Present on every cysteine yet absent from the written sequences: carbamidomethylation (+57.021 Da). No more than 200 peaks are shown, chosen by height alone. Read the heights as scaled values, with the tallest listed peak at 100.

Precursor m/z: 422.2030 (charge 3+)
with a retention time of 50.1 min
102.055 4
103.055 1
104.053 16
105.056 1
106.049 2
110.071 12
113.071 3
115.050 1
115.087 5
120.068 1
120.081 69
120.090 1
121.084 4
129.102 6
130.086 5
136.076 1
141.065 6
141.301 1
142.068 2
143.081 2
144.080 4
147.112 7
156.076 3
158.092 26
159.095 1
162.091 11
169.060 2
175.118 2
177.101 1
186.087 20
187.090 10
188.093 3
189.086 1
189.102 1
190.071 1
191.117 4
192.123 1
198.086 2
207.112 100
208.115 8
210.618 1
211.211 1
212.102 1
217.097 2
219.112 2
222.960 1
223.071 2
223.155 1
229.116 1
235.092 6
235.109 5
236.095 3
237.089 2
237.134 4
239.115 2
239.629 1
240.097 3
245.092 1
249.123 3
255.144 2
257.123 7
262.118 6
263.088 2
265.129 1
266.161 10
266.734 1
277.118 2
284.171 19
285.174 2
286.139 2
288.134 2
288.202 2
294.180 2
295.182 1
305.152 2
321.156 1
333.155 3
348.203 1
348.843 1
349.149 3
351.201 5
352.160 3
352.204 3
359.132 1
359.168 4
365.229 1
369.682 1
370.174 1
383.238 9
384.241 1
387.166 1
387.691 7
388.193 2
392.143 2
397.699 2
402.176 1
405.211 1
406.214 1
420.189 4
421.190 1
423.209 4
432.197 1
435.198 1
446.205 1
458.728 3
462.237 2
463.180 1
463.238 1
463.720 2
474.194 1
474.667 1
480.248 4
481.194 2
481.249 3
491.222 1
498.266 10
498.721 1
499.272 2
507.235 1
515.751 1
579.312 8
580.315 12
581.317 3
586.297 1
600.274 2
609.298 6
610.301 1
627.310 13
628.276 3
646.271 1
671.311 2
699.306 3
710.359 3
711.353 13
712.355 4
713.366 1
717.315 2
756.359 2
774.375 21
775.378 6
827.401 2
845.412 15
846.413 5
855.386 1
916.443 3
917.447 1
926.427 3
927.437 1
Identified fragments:
y1 147.112
y2 284.171
y3 383.238
y4 498.266
y5 627.310
y6 774.375
y6++ 387.691
y7 845.412
y8 916.443
y8++ 458.728
y9++ 515.751
b2 235.109
b3 349.149
b4 420.189
b5 491.222
y1-H2O 129.102
y1-NH3 130.086
y2-H2O 266.161
y3-H2O 365.229
y5-H2O 609.298
y5-H2O++ 305.152
y6-H2O 756.359
y7-H2O 827.401
y9-NH3++ 507.235
b2-H2O 217.097
b4-H2O 402.176
b5-NH3 474.194
a2 207.112
a3 321.156
AA-CO internal 115.087
AA internal 143.081
NA-CO internal 158.092
NA internal 186.087
AF-CO internal 191.117
AF internal 219.112
VH internal 237.134
FE-CO internal 249.123
NAA internal 257.123
FN internal 262.118
FE internal 277.118
FNA internal 333.155
DVH internal 352.160
FED internal 392.143
AFED internal 463.180
imm(E) 102.055
imm(H) 110.071
imm(F) 120.081
imm(F) isotope 121.084
NA-CO internal isotope 159.095
AF-CO internal isotope 192.123
a2 isotope 208.115
y2 isotope 285.174
y3 isotope 384.241
y6++ isotope 388.193
b4 isotope 421.190
y4 isotope 499.272
y5-H2O isotope 610.301
y6 isotope 775.378
y7 isotope 846.413
y8 isotope 917.447
Leading candidate: SFNAAFEDVHK, probability 0.99
Error: -1.0 ppm
Share of listed intensity explained: 68%
Backbone bonds with an ion: 9 of 10
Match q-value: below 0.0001
Observed mass: 1263.587 Da
Order taken from the database: S1-F2

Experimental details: The sample was obtained from Marchantia polymorpha. The sample: run type: fraction series; material: thallus with rhizoids; pooled conditions: Tak-1, Tak-2, Mpfer-1, Mpmri-1; extract: strong cation exchange fractionation; fraction: SCX fraction 8. Peptides were produced with trypsin as the protease. Which instrument and fragmentation? Q Exactive Plus and HCD.